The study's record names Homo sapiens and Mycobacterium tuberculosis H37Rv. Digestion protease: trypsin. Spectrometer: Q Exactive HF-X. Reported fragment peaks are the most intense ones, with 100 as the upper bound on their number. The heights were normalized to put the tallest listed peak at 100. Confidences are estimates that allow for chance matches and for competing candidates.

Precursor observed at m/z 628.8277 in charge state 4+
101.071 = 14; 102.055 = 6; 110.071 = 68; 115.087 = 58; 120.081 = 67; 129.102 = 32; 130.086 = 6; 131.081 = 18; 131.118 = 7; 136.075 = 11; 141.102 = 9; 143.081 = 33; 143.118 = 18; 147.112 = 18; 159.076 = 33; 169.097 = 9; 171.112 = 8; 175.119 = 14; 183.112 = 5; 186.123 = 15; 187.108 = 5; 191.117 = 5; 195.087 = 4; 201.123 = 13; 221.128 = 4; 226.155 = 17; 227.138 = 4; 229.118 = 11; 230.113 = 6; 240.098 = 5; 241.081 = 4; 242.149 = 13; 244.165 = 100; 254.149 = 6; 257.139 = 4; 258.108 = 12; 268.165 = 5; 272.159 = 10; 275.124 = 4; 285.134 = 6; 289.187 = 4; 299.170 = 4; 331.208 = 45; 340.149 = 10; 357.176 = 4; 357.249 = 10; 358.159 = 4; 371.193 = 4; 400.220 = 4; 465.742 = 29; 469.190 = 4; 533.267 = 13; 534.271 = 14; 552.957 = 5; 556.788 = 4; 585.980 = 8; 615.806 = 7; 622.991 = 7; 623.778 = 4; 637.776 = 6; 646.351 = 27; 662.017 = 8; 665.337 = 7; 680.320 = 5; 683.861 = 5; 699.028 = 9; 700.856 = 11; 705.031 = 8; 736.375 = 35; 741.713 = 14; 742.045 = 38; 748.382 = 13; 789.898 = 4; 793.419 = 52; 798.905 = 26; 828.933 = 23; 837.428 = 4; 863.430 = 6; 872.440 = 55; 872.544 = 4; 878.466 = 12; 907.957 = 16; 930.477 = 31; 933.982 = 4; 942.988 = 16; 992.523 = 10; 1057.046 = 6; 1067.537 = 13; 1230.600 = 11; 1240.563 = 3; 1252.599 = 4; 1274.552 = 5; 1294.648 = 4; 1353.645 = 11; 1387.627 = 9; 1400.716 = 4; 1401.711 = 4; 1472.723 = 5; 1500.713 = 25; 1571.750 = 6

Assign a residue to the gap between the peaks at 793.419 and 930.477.
Peak-to-peak difference 137.058; matches histidine (H), residue mass 137.059.

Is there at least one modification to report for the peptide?
Yes. Modification entry: carbamidomethylation on K9.

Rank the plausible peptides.
TGLQEVEVK[+57.0215]AAVYHHFISDGVR (fairly confident, 90%)

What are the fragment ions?
101.071	immonium Q
102.055	immonium E
110.071	immonium H
115.087	AA-CO internal
120.081	immonium F
131.081	a2
136.075	immonium Y
143.081	AA internal
143.118	GL-CO internal
159.076	b2
171.112	GL internal
175.119	y1
183.112	IS-H2O internal
201.123	IS internal
229.118	EV internal
230.113	QE-CO internal
240.098	QE-H2O internal
242.149	LQ internal
244.165	a3
254.149	b3-H2O
257.139	HF-CO internal
258.108	QE internal
272.159	b3
275.124	HH internal
285.134	HF internal
299.170	GLQ internal
331.208	y3
340.149	EVE-H2O internal
357.176	QEV internal
358.159	EVE internal
371.193	LQE internal
400.220	b4
465.742	y8++
533.267	y5
534.271	y9++
552.957	y14+++
585.980	y15+++
615.806	y10++
622.991	b16+++
646.351	y6
662.017	y17+++
665.337	y11++
700.856	y12++
705.031	y18+++
736.375	y13++
793.419	y7
828.933	y14++
878.466	y15++
930.477	y8
933.982	b16++
942.988	y16++
992.523	y17++
1057.046	y18++
1067.537	y9
1230.600	y10
1400.716	y12
1401.711	y12 13C

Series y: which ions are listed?
y1, y3, y5, y6, y7, y8, y9, y10, y11, y12, y13, y14, y15, y16, y17 and y18.